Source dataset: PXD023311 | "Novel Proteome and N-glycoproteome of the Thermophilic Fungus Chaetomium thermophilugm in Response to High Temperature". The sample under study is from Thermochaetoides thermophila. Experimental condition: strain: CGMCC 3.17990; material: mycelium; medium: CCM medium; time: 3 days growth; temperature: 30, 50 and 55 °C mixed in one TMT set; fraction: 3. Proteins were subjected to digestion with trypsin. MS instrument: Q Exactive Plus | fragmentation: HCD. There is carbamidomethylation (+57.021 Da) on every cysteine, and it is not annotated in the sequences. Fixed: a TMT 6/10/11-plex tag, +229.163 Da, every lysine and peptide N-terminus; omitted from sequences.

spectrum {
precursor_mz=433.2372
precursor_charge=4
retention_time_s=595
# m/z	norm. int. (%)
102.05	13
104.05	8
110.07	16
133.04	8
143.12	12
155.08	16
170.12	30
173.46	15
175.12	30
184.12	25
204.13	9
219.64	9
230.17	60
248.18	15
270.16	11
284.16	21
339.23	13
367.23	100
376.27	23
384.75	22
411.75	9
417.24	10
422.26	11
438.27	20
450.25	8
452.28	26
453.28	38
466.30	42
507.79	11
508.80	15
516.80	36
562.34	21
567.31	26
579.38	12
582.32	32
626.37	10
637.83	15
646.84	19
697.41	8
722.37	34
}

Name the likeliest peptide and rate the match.
HAEMEKEIER - very high, 99%

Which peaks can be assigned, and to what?
E immonium 102.05, M immonium 104.05, H immonium 110.07, y1 175.12, b1++ 184.12, b2++ 219.64, tag ion 230.17, b3++ 284.16, a1 339.23, b1 367.23, y3 417.24, b2 438.27, y5++ 452.28, y6-H2O++ 507.79, y6++ 516.80, b3 567.31, y7++ 582.32, y8-H2O++ 637.83, y8++ 646.84

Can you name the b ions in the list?
b1, b2 and b3.